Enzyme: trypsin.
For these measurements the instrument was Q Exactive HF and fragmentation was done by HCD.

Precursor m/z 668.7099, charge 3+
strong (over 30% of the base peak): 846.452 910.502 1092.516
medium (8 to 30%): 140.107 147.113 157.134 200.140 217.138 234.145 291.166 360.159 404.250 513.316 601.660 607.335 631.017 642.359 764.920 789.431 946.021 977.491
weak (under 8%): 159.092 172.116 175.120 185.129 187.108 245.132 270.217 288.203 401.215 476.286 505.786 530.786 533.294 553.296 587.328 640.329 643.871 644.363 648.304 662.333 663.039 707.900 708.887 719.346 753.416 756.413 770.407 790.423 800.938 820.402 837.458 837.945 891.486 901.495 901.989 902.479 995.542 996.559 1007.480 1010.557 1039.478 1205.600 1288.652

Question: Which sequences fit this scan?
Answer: LAKYNQLLRIEEELGSK (prob. 99%)

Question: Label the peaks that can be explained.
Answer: 147.113 = y1 | 234.145 = y2 | 291.166 = y3 | 404.250 = y4 | 533.294 = y5 | 662.333 = y6 | 530.786 = y9++ | 587.328 = y10++ | 643.871 = y11++ | 707.900 = y12++ | 764.920 = y13++ | 846.452 = y14++ | 910.502 = y15++ | 607.335 = y15+++ | 946.021 = y16++ | 631.017 = y16+++ | 185.129 = b2 | 476.286 = b4 | 800.938 = b13++ | 756.413 = y13-NH3++ | 837.945 = y14-NH3++ | 901.495 = y15-H2O++ | 901.989 = y15-NH3++ | 157.134 = a2 | 663.039 = p-NH3+++ | 200.140 = int. AK